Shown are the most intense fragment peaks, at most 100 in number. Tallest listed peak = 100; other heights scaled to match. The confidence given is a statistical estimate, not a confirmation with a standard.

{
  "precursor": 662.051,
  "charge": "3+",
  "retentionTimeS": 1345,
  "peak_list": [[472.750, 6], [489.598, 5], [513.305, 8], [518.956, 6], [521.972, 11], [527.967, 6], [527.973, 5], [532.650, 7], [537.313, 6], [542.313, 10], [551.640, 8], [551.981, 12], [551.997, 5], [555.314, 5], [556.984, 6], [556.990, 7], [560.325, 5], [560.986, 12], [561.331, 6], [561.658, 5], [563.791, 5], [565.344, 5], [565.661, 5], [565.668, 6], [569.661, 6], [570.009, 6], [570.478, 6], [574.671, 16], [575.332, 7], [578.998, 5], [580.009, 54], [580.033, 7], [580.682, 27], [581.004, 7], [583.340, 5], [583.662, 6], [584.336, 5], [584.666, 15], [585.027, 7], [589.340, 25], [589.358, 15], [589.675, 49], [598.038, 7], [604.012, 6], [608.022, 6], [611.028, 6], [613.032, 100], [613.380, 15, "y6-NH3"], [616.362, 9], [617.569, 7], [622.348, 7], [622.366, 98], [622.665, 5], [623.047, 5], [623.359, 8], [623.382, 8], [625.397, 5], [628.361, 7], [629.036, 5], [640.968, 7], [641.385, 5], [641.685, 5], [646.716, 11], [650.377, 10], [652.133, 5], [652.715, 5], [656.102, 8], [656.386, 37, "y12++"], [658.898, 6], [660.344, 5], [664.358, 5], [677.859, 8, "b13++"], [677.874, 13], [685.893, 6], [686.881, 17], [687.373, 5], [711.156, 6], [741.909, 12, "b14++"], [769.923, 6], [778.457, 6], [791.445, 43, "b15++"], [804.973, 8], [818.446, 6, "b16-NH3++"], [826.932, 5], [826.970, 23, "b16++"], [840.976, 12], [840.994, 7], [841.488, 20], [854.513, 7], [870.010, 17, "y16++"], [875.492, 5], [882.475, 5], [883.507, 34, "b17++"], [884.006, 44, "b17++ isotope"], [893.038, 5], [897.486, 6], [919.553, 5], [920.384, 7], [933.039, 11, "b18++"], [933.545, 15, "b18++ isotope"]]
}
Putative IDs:
* ASSGLTRRNPLSNKVALVT	90%
Calculated monoisotopic mass: 1983.1225 Da
Bonds covered: 8 of 18
Source protein: Dehydrogenase/reductase SDR family member 4 (Dhrs4, Q99LB2)
Organism: Mus musculus
Precursor neutral mass: 1983.131 Da
Residues whose order the peaks leave open: A1-S3, G4-R7, R8-N13

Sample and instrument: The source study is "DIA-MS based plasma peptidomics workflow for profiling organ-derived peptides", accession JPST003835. Source species: Mus musculus. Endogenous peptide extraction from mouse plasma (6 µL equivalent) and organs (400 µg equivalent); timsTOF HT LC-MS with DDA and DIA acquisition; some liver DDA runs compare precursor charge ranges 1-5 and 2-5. Sample details: material: liver; extract: endogenous peptide extract. These are peptides measured without any protease digest. MS/MS acquired on timsTOF HT.